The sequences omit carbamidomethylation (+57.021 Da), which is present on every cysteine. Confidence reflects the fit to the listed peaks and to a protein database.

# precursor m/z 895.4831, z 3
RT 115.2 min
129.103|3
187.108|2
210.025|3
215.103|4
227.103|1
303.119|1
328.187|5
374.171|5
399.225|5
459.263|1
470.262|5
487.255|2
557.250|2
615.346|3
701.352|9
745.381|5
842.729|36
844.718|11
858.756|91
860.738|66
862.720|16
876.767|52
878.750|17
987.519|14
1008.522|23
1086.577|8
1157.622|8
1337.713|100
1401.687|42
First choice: DVLAAAKPEFLKPM(+15.99)AVLEQEEIAR
Assignment confidence: fairly confident, 90%
Other candidates: -
PTMs: oxidation on M14 | Molecular formula: C120H198N30O37S | Error: +0.7 ppm | Backbone bonds with an ion: 10 of 23 | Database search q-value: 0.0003 | Protein match: Adenine/guanine permease AZG1 (CHLRE_06g260700v5, A0A2K3DMN4) | Protein positions: 567-590 | Measured neutral mass: 2683.427 Da
Identified fragments:
1337.71 y12-64
1401.69 y12
1008.52 y17^2
987.52 y8
701.35 y12^2
1086.58 y9
1157.62 y10
745.38 y6
328.19 b3
374.17 internal PEF
399.23 b4
470.26 b5
215.10 b2
487.26 internal PEFL
187.11 a2

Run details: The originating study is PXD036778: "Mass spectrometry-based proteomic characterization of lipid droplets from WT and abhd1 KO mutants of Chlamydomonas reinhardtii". Biological source: Chlamydomonas reinhardtii. Digestion protease: trypsin. Source instrument: Q Exactive HF.